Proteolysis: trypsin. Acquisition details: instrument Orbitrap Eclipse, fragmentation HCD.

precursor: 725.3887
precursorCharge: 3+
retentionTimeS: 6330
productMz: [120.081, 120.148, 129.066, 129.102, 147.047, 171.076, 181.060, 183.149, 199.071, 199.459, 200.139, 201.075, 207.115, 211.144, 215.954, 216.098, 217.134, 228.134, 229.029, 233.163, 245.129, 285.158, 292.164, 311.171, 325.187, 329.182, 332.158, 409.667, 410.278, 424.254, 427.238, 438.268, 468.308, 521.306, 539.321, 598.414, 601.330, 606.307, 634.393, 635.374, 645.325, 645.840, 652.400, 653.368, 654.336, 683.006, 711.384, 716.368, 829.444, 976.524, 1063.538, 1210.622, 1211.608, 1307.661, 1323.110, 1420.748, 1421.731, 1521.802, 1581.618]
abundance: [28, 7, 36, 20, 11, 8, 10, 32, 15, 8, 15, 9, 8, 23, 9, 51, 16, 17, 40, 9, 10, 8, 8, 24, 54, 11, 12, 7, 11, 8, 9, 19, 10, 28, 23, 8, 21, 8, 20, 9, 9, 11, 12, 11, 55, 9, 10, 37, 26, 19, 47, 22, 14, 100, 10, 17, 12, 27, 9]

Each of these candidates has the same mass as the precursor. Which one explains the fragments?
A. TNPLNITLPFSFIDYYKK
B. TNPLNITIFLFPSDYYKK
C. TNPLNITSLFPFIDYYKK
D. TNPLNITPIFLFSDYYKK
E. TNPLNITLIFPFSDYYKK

Option: A; peptide: TNPLNITLPFSFIDYYKK. Per candidate, the matched b and y ions number 13 for A, 9 for B, 9 for C, 9 for D and 9 for E.

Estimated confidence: 98%
Ions assigned:
438.268 y3
601.330 y4
716.368 y5
829.444 y6
976.524 y7
1063.538 y8
1210.622 y9
1307.661 y10
654.336 y10++
1420.748 y11
1521.802 y12
216.098 b2
653.368 b6
129.102 y1-H2O
645.325 y10-H2O++
199.071 b2-NH3
285.158 a3
183.149 internal PL-CO
200.139 internal LN-CO
211.144 internal PL
217.134 internal PF-CO
228.134 internal LN
245.129 internal PF
292.164 internal YK
311.171 internal NIT-H2O
325.187 internal NPL
329.182 internal NIT
332.158 internal PFS
539.321 internal PLNIT
652.400 internal PLNITL
120.081 immonium F